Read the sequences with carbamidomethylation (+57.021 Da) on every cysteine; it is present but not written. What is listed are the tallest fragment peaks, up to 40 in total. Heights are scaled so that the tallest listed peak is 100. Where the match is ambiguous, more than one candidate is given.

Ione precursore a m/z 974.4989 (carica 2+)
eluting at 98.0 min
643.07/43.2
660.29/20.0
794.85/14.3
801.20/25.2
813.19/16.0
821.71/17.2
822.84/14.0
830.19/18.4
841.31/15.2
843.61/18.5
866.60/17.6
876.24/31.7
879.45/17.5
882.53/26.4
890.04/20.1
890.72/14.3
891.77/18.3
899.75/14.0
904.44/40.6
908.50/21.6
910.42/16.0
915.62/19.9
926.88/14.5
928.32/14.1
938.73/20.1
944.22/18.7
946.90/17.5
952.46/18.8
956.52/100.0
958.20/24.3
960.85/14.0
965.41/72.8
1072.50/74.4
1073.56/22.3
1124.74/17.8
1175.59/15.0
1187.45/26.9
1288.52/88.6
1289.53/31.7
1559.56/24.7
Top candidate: GLM[+31.9898]LNVTDPASIESVLEK
Reliability: less likely
Assigned peaks: 660.29 (b6), 876.24 (b8), 904.44 (y8), 965.41 (precursor-18^2+), 1072.50 (y10), 1073.56 (y10 M+1), 1187.45 (y11), 1288.52 (y12), 1289.53 (y12 M+1), 1559.56 (b15)

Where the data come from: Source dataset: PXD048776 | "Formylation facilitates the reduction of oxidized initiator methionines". This sample is of Escherichia coli origin. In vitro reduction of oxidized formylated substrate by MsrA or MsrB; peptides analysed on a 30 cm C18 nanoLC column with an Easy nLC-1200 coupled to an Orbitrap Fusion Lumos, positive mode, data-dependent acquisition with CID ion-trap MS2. Protease used: trypsin. Fragmentation used: CID. Low-resolution MS/MS; allow 0.5 m/z on fragment masses.